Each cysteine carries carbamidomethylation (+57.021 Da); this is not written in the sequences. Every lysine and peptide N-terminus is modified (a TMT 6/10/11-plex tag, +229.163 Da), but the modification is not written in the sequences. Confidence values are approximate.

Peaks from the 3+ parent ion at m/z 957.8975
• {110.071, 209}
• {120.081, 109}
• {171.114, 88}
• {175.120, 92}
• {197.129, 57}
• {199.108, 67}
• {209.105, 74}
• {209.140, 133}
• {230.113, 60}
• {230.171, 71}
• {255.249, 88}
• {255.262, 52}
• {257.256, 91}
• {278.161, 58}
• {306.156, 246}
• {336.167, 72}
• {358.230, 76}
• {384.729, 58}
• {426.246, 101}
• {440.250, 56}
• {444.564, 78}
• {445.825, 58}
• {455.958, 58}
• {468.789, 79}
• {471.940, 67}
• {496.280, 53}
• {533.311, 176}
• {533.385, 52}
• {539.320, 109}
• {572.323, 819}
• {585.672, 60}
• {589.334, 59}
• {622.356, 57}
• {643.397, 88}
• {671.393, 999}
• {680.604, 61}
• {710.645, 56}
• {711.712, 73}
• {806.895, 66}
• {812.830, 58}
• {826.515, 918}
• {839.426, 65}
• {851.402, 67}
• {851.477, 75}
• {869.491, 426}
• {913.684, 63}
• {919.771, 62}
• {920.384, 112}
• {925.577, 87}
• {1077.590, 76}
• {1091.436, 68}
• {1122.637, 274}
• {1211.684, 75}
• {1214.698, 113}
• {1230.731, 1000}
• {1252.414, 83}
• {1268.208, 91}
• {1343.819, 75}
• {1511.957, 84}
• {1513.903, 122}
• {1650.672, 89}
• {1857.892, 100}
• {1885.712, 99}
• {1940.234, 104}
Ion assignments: 1230.731 = y11, 671.393 = b4, 826.515 = y7, 572.323 = b3, 869.491 = b6, 1122.637 = b20 2+, 306.156 = int. PAH, 110.071 = imm(H), 1513.903 = y14, 539.320 = int. PTLQV, 120.081 = imm(F), 175.120 = y1, 643.397 = a4, 171.114 = int. GI, 925.577 = y8, 358.230 = b1, 851.477 = b6-H2O, 1211.684 = b10, 1343.819 = y12, 209.105 = int. AH, 230.171 = tag ion, 199.108 = int. PT, 230.113 = int. TGA, 197.129 = int. VP, 440.250 = int. PTLQ
Peptide: QVDVPTLTGAFGILPAHVPTLQVLR
Confidence: 0.99
Other contenders: none in contention
Modified residues: only the fixed ones
Chemical formula: C130[13C]4H220N33[15N]O35
Theoretical neutral mass: 2870.6585 Da
Bond coverage: 12 of 24
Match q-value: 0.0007
Precursor neutral mass: 2870.671 Da
Order not shown by the fragments: V2-D3, P5-T6, L7-A10, G12-I13, P15-H17, P19-T20, L21-L24

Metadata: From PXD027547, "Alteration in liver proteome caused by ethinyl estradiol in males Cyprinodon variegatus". The analysed material came from Cyprinodon variegatus. Conditions of this sample: run type: fraction series; material: liver; sex: male; TMT mix: 5 ethinyl estradiol 100 ng/L pools and 5 solvent control (DMSO) pools; time: 7 days exposure. Protein cleavage by trypsin. The spectra were recorded on LTQ Orbitrap Elite.